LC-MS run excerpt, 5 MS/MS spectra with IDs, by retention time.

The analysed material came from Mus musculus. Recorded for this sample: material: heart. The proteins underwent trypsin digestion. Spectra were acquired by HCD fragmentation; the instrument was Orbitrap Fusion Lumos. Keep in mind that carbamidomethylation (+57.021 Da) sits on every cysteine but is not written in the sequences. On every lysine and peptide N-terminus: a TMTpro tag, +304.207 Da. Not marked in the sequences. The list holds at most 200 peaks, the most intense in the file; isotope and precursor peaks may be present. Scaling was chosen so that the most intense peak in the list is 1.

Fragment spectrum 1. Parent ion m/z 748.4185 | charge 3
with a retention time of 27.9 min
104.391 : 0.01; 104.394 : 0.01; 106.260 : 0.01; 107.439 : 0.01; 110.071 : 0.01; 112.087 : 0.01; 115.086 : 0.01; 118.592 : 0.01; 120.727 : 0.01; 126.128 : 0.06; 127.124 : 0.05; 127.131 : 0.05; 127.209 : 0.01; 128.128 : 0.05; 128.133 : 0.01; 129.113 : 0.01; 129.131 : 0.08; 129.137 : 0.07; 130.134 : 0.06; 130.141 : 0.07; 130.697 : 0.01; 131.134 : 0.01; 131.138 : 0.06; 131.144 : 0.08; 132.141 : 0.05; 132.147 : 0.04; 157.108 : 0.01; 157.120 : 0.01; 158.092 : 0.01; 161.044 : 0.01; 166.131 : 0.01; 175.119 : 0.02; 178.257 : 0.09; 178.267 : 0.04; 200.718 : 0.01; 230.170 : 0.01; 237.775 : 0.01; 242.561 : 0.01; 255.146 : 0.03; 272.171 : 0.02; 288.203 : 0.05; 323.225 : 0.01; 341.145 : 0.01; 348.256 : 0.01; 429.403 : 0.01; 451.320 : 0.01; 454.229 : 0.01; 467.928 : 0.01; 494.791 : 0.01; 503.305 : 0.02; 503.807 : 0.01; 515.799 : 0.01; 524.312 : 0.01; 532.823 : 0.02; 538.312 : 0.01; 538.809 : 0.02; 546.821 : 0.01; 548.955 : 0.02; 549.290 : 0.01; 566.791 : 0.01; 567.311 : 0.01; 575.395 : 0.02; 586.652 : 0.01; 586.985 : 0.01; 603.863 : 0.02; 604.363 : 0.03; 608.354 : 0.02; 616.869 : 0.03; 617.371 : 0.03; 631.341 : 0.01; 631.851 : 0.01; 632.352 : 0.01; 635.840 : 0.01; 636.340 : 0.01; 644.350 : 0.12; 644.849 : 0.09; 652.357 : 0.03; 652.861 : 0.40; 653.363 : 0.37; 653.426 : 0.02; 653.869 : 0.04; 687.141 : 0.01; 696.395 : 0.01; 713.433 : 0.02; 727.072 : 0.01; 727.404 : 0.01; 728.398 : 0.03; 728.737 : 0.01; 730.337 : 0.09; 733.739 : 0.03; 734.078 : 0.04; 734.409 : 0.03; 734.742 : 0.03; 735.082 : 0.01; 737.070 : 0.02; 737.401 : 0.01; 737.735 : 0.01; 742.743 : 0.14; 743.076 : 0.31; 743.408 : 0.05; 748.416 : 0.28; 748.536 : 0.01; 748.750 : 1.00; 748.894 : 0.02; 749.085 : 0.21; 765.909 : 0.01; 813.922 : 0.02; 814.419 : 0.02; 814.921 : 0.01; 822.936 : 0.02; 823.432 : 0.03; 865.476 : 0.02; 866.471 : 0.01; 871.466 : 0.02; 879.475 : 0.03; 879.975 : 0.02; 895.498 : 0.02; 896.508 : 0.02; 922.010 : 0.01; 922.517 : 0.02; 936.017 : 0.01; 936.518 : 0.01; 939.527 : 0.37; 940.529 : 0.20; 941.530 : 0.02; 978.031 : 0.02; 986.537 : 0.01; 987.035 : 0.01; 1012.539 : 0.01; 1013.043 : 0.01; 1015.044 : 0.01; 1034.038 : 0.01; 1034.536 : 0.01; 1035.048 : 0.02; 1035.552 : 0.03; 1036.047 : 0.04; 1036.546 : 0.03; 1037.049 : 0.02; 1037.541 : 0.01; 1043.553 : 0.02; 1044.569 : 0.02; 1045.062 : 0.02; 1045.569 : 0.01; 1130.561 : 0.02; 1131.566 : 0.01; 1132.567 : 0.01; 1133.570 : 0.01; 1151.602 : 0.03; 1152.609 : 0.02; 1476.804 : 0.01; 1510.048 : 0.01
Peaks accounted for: 110.07 imm. H, 112.09 imm. R-NH3, 126.13 tag reporter, 127.12 tag reporter, 127.13 tag reporter, 128.13 tag reporter, 128.13 tag reporter, 129.11 imm. R, 129.13 tag reporter, 129.14 tag reporter, 130.13 tag reporter, 130.14 tag reporter, 131.13 tag reporter, 131.14 tag reporter, 131.14 tag reporter, 132.14 tag reporter, 132.15 tag reporter, 157.11 y1-H2O, 158.09 y1-NH3, 175.12 y1, 255.15 y2-NH3, 272.17 y2, 341.15 internal-PEN, 454.23 internal-PENL, 494.79 b6-NH3 2+, 503.31 b6 2+, 503.81 b6 2+ isotope, 538.31 b7-NH3 2+, 538.81 b7-NH3 2+ isotope, 546.82 b7 2+, 567.31 internal-PENLL, 644.35 b9-NH3 2+, 644.85 b9-NH3 2+ isotope, 652.86 b9 2+, 653.36 b9 2+ isotope, 653.87 b9 2+ 2nd isotope, 696.40 y6-NH3, 713.43 y6, 742.74 p-NH3 3+, 743.08 p-NH3 3+ isotope, 743.41 p-NH3 3+ 2nd isotope, 748.42 p 3+, 765.91 b11 2+, 813.92 y15 2+, 814.42 b12-NH3 2+, 814.92 b12-NH3 2+ isotope, 822.94 b12 2+, 823.43 b12 2+ isotope, 879.48 b13 2+, 879.98 b13 2+ isotope, 936.02 b14 2+, 936.52 b14 2+ isotope, 939.53 y8, 940.53 y8 isotope, 941.53 y8 2nd isotope, 978.03 b15-NH3 2+, 986.54 b15 2+, 987.04 b15 2+ isotope, 1151.60 y10, 1152.61 y10 isotope
Assignment: RRPGPHSPDPENLLTPR (99%)
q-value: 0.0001 | Order not fixed by the main ion series: R1-R2, P3-H6, P8-D9, P10-E11

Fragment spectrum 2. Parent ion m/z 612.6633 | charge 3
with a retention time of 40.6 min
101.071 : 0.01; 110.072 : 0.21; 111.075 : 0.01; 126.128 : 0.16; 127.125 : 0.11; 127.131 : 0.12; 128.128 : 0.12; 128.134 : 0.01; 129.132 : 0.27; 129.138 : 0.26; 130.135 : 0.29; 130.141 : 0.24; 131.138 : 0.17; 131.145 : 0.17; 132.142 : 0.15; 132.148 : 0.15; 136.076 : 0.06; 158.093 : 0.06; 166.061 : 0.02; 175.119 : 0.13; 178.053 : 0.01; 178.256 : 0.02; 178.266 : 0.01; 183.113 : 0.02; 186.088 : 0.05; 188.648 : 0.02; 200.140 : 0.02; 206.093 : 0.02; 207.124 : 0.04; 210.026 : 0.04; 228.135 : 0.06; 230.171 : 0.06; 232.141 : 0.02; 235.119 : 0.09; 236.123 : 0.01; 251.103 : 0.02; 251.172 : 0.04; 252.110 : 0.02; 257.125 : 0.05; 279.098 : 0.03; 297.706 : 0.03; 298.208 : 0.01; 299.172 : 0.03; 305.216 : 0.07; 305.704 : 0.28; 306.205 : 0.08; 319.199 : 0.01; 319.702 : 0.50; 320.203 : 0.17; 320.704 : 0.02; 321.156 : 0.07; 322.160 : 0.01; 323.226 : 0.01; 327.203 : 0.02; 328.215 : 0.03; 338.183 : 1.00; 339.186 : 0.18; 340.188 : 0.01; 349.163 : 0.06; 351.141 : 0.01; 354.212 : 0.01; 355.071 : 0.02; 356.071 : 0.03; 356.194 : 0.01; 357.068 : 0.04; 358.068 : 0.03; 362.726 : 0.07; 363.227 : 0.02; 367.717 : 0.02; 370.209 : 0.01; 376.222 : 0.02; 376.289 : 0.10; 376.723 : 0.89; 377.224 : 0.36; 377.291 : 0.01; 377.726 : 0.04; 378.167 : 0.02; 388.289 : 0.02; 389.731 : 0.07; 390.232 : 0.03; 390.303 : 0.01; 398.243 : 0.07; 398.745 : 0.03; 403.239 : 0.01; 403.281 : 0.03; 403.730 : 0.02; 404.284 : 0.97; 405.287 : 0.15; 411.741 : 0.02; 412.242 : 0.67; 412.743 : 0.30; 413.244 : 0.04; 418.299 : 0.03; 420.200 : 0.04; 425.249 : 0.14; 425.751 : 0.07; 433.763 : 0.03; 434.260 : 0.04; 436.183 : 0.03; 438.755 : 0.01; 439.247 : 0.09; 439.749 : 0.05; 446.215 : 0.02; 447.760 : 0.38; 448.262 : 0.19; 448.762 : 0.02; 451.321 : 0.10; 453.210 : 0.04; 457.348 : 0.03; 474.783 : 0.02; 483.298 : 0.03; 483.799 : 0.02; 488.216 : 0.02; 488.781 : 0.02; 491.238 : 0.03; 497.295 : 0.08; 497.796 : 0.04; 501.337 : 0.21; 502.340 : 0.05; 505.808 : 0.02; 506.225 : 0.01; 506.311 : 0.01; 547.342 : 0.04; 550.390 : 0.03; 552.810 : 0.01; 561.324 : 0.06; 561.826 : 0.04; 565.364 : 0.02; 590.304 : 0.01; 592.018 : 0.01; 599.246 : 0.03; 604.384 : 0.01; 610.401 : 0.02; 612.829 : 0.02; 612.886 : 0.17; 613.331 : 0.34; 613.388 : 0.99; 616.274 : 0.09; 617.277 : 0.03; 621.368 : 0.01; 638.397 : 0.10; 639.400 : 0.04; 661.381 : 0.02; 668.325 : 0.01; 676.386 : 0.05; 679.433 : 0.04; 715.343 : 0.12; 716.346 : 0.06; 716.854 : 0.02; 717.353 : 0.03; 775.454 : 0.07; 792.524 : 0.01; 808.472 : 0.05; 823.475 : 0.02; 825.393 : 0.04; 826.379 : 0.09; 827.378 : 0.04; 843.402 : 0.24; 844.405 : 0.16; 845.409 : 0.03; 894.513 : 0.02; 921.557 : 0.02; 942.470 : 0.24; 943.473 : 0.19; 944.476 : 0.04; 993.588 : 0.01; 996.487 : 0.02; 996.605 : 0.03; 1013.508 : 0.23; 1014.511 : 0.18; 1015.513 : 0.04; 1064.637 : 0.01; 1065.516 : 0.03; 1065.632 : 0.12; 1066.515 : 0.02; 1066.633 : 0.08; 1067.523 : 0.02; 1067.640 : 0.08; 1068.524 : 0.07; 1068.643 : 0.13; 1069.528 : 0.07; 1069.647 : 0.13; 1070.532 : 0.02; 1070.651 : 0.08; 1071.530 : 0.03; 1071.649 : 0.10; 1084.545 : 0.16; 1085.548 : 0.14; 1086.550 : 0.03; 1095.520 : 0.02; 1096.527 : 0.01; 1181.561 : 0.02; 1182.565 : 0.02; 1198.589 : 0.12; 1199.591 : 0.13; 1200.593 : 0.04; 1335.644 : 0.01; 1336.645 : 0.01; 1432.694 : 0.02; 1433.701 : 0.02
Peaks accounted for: 101.07 imm. Q, 110.07 imm. H, 111.08 imm. H isotope, 126.13 tag reporter, 127.13 tag reporter, 127.13 tag reporter, 128.13 tag reporter, 128.13 tag reporter, 129.13 tag reporter, 129.14 tag reporter, 130.14 tag reporter, 130.14 tag reporter, 131.14 tag reporter, 131.15 tag reporter, 132.14 tag reporter, 132.15 tag reporter, 136.08 imm. Y, 158.09 y1-NH3, 175.12 y1, 186.09 internal-NA, 200.14 internal-VQ-CO, 207.12 internal-PH-CO, 228.14 internal-VQ, 235.12 internal-PH, 236.12 internal-PH isotope, 251.10 internal-YD-CO, 252.11 internal-HN, 257.13 internal-NAA, 279.10 internal-YD, 299.17 internal-AVQ, 305.22 cleaved tag, 319.70 b3 2+, 320.20 b3 2+ isotope, 320.70 b3 2+ 2nd isotope, 321.16 y2-NH3, 322.16 y2-NH3 isotope, 327.20 internal-VQV, 338.18 y2, 339.19 y2 isotope, 340.19 y2 2nd isotope, 349.16 internal-PHN, 356.19 internal-NAAV, 367.72 b4-H2O 2+, 370.21 internal-AAVQ, 376.29 a1, 376.72 b4 2+, 377.22 b4 2+ isotope, 377.29 a1 isotope, 377.73 b4 2+ 2nd isotope, 378.17 internal-VYD, 398.24 internal-AVQV, 403.24 b5-H2O 2+, 403.73 b5-NH3 2+, 404.28 b1, 405.29 b1 isotope, 412.24 b5 2+, 412.74 b5 2+ isotope, 413.24 b5 2+ 2nd isotope, 420.20 internal-PHNA, 436.18 y3-NH3, 438.76 b6-H2O 2+, 439.25 b6-NH3 2+, 439.75 b6-NH3 2+ isotope, 447.76 b6 2+, 448.26 b6 2+ isotope, 448.76 b6 2+ 2nd isotope, 453.21 y3, 488.78 b7-NH3 2+, 491.24 internal-PHNAA, 497.30 b7 2+, 497.80 b7 2+ isotope, 501.34 b2, 502.34 b2 isotope, 506.23 internal-QVYD, 552.81 b8-NH3 2+, 561.32 b8 2+, 561.83 b8 2+ isotope, 590.30 internal-PHNAAV, 599.25 y4-NH3, 610.40 a3, 616.27 y4, 617.28 y4 isotope, 638.40 b3, 639.40 b3 isotope, 668.33 y11 2+, 715.34 y5, 716.35 y5 isotope, 717.35 y5 2nd isotope, 823.48 b5, 825.39 y6-H2O, 826.38 y6-NH3, 827.38 y6-NH3 isotope, 843.40 y6, 844.41 y6 isotope, 845.41 y6 2nd isotope, 894.51 b6, 942.47 y7, 943.47 y7 isotope, 944.48 y7 2nd isotope, 993.59 b7, 996.49 y8-NH3, 1013.51 y8, 1014.51 y8 isotope, 1015.51 y8 2nd isotope, 1084.55 y9, 1085.55 y9 isotope, 1086.55 y9 2nd isotope, 1181.56 y10-NH3, 1182.57 y10-NH3 isotope, 1198.59 y10, 1199.59 y10 isotope, 1200.59 y10 2nd isotope, 1335.64 y11, 1336.65 y11 isotope, 1432.69 y12, 1433.70 y12 isotope
Assignment: VPHNAAVQVYDYR (99%)
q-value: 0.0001 | Order not fixed by the main ion series: none

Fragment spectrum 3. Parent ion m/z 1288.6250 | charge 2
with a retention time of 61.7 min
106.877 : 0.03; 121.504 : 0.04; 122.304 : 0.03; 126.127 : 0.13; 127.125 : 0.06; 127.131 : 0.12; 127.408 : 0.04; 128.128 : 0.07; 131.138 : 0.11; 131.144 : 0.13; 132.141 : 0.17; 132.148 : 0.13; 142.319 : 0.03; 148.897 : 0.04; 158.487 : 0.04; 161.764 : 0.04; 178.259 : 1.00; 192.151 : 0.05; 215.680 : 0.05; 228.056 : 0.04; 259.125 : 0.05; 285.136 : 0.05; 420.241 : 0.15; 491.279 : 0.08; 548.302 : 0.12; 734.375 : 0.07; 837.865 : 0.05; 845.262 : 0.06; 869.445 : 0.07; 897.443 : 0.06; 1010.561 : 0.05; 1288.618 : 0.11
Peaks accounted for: 126.13 tag reporter, 127.13 tag reporter, 127.13 tag reporter, 128.13 tag reporter, 131.14 tag reporter, 131.14 tag reporter, 132.14 tag reporter, 132.15 tag reporter, 420.24 b1, 491.28 b2, 548.30 b3, 734.38 b4, 869.45 a5, 897.44 b5, 1288.62 p 2+
Assignment: DAGWYTVSAVNEAGVTTCNTR (90%)
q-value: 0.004 | Order not fixed by the main ion series: T6-R21

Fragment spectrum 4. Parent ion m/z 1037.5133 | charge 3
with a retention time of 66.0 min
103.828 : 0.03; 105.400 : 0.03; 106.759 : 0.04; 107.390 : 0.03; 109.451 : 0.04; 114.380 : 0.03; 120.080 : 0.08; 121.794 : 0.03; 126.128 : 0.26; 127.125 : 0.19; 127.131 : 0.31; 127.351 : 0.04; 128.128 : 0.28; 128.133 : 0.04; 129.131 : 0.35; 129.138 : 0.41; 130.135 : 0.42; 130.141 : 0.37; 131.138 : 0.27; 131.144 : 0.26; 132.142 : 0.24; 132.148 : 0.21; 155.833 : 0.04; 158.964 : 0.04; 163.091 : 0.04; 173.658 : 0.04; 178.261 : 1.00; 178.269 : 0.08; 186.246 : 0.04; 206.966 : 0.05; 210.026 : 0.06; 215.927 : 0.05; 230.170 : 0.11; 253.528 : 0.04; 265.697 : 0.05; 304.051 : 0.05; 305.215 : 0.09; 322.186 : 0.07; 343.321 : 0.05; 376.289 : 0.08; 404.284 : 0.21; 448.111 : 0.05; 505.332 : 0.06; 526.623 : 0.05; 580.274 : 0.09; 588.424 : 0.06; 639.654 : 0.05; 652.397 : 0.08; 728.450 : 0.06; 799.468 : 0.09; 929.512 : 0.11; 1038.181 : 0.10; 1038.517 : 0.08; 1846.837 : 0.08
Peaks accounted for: 120.08 imm. F, 126.13 tag reporter, 127.13 tag reporter, 127.13 tag reporter, 128.13 tag reporter, 128.13 tag reporter, 129.13 tag reporter, 129.14 tag reporter, 130.14 tag reporter, 130.14 tag reporter, 131.14 tag reporter, 131.14 tag reporter, 132.14 tag reporter, 132.15 tag reporter, 305.22 cleaved tag, 322.19 y2, 376.29 a1, 404.28 b1, 505.33 b2, 580.27 y4, 652.40 b3, 799.47 b4
Assignment: VTFFEPSPGDENGTSNKDEEFR (90%)
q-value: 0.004 | Order not fixed by the main ion series: E5-D18, F21-R22

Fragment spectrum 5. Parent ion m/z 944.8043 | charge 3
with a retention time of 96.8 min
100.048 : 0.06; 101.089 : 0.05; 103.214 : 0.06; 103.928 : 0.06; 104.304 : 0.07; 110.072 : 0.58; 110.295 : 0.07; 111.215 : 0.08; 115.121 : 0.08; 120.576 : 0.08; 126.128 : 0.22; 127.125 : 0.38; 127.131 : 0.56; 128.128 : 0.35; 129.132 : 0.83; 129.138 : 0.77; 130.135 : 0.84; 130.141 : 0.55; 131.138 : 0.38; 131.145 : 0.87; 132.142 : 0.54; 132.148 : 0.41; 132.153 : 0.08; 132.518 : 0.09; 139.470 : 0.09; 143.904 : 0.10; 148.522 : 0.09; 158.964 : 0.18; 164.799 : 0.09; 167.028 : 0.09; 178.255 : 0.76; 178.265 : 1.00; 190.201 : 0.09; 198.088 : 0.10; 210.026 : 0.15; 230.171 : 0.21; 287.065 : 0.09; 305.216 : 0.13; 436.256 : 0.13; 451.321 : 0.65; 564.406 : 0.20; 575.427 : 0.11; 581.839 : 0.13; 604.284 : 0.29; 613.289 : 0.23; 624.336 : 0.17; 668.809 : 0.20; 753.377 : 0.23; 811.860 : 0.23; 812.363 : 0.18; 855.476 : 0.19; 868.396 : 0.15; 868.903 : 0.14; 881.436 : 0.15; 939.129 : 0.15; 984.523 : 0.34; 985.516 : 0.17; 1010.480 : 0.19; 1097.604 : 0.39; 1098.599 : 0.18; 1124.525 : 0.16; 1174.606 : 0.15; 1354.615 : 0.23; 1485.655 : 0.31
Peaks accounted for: 110.07 imm. H, 126.13 tag reporter, 127.13 tag reporter, 127.13 tag reporter, 128.13 tag reporter, 129.13 tag reporter, 129.14 tag reporter, 130.14 tag reporter, 130.14 tag reporter, 131.14 tag reporter, 131.15 tag reporter, 132.14 tag reporter, 132.15 tag reporter, 132.15 tag reporter, 305.22 cleaved tag, 436.26 b1, 451.32 y1, 564.41 y2, 624.34 b3, 753.38 b4, 811.86 b11 2+, 812.36 b11 2+ isotope, 855.48 y4, 868.40 b12 2+, 868.90 b12 2+ isotope, 881.44 b5, 939.13 p-NH3 3+, 984.52 y5, 1010.48 b6, 1097.60 y6, 1098.60 y6 isotope, 1124.53 b7, 1354.62 b9, 1485.66 b10
Assignment: MSTEQENTEMHLIECMLK (99%)
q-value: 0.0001 | Order not fixed by the main ion series: S2-T3, T8-E9, C15-M16